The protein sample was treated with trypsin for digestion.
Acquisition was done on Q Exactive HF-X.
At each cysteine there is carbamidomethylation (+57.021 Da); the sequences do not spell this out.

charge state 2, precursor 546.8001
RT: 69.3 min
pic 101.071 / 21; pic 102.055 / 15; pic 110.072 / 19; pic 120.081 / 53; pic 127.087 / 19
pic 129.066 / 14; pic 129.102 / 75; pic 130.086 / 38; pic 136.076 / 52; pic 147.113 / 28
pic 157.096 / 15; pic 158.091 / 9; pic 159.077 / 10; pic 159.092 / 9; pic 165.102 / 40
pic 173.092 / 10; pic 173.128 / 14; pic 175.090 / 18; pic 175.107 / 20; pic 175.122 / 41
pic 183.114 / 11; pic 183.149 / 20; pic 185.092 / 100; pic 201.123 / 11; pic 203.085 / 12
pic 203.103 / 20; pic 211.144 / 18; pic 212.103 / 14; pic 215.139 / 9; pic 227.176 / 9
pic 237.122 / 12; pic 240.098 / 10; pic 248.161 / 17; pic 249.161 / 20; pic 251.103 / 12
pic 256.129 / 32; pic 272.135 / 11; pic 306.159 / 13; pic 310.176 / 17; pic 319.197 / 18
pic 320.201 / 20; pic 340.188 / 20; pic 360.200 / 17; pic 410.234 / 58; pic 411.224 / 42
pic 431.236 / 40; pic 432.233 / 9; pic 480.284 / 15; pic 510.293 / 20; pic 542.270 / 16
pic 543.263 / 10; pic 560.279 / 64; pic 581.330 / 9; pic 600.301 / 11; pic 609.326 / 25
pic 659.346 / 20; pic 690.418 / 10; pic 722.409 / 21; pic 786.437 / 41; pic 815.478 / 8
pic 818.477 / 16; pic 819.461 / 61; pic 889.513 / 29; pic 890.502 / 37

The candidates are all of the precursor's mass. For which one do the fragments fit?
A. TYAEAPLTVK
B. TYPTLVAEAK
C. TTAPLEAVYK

Best fit: C

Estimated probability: 0.99
Ions assigned:
* 147.113 = y1+
* 310.176 = y2+
* 480.284 = y4+
* 609.326 = y5+
* 722.409 = y6+
* 819.461 = y7+
* 410.234 = y7++
* 890.502 = y8+
* 203.103 = b2+
* 129.102 = y1-H2O+
* 130.086 = y1-NH3+
* 185.092 = b2-H2O+
* 256.129 = b3-H2O+
* 175.107 = a2+
* 340.188 = internal PLE
* 411.224 = internal APLE
* 510.293 = internal PLEAV
* 102.055 = Imm-E
* 136.076 = Imm-Y